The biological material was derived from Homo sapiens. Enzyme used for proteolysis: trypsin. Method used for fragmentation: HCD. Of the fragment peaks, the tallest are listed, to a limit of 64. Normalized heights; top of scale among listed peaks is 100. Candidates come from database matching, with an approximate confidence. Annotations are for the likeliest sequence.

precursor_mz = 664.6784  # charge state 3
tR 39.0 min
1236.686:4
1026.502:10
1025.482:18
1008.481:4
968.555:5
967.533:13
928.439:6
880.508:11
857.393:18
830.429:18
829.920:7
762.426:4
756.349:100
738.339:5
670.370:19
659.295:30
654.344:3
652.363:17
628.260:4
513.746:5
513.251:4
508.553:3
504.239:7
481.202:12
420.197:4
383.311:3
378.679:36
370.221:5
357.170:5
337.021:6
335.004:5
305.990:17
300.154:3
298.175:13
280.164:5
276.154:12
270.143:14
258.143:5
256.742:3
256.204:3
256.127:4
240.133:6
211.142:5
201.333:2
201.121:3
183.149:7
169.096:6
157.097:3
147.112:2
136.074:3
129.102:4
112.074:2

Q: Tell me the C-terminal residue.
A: Lysine [K].

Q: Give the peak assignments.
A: 129.102 is y1-H2O+, 147.112 is y1+, 169.096 is int PA, 183.149 is int LP-CO, 201.121 is int IS, 211.142 is int LP, 240.133 is b2-H2O+, 256.127 is int SPA, 258.143 is b2+, 270.143 is b5-H2O++, 276.154 is y2+, 280.164 is int PIS-H2O, 298.175 is int PIS, 300.154 is int EGL, 378.679 is y7++, 420.197 is y8-H2O++, 481.202 is int PPGND, 504.239 is y10-H2O++, 513.251 is y10++, 652.363 is b6-H2O+, 659.295 is y6+, 670.370 is b6+, 738.339 is y7-H2O+, 756.349 is y7+, 857.393 is y8+, 880.508 is b8+, 928.439 is y9+, 967.533 is b9+, 1025.482 is y10+, 1236.686 is b12+

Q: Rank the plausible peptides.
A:
  EKEGLLPISPATPPGNDEK (confidence 99%)

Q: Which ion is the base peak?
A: Peak m/z 756.349 -> y7+: the last 7 residues (PPGNDEK), charge 1+.